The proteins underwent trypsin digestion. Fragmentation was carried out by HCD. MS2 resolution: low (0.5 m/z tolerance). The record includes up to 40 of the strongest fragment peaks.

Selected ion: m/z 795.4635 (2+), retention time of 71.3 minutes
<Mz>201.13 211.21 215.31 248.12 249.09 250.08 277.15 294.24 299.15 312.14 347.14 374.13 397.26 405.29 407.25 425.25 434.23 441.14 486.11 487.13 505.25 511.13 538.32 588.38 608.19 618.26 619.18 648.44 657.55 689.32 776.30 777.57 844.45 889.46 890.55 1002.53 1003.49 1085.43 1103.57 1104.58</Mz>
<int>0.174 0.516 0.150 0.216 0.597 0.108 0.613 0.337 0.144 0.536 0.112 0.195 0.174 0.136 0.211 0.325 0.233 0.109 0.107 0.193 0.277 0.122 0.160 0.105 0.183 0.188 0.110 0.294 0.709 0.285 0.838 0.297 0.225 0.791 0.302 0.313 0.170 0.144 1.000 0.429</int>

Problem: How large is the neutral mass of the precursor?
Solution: 1588.912 Da, the result of (m/z minus 1.00728) times 2.

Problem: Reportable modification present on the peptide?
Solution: No reportable modification.

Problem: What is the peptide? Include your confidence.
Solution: FEPITILSALASVTK 0.99

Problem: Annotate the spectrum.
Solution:
y2 +TK 248.12
y3 +V 347.14
y4 +S 434.23
y5 +A 505.25
y6 +L 618.26
y7 +A 689.32
y8 +S 776.30
y9 +L 889.46
y10 +I 1002.53
y11 +T 1103.57
y13^2 +PI 657.55
b2 +FE 277.15
b3 +P 374.13
b4 +I 487.13
b5 +T 588.38
y13-18^2 648.44
a2 249.09
y9 isotope 890.55
y10 isotope 1003.49
y11 isotope 1104.58

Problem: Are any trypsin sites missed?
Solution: No missed cleavages.

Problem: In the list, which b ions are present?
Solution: b2, b3, b4 and b5.

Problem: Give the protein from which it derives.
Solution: N-acetyl-S-alkylcysteine sulfoxide monooxygenase (cmoJ, O34974), residues 74 to 88.